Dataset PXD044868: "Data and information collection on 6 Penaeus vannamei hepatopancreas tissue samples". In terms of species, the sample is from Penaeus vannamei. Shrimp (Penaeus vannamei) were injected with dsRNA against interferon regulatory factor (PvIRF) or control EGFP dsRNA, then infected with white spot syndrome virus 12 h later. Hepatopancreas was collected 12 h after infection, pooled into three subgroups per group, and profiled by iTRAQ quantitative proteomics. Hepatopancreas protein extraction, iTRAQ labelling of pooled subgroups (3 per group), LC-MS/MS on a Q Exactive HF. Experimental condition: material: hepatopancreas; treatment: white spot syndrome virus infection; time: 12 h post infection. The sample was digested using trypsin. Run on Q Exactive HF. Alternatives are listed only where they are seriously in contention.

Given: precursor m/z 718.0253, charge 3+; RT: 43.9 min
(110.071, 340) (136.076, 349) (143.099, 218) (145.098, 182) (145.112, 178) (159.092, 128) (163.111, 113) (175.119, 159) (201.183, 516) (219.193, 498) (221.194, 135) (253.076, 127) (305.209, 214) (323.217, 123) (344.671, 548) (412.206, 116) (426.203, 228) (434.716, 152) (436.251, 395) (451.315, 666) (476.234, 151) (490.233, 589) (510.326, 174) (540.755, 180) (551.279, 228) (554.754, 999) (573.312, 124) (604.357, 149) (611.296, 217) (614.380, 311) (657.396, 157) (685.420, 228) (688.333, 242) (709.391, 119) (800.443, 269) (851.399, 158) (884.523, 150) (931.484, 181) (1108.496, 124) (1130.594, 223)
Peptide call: (+304.21)-MHDYQELMDAYK(+304.21)
Estimated probability: 99%
Modifications: an iTRAQ 8-plex tag on the N-terminus and an iTRAQ 8-plex tag on K12 | Elemental formula: C81[13C]14H146N22[15N]2O28S2 | Theoretical neutral mass: 2151.0590 Da | Precursor error: -2.3 ppm | Matched intensity: 60% | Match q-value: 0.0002 | Residues the ladder does not order: none
Assignments: 451.315 [y1]; 614.380 [y2]; 685.420 [y3]; 800.443 [y4]; 931.484 [y5]; 436.251 [b1]; 573.312 [b2]; 688.333 [b3]; 344.671 [b3 2+]; 851.399 [b4]; 426.203 [b4 2+]; 490.233 [b5 2+]; 1108.496 [b6]; 554.754 [b6 2+]; 611.296 [b7 2+]; 110.071 [Imm-H]; 136.076 [Imm-Y]; 305.209 [cleaved tag]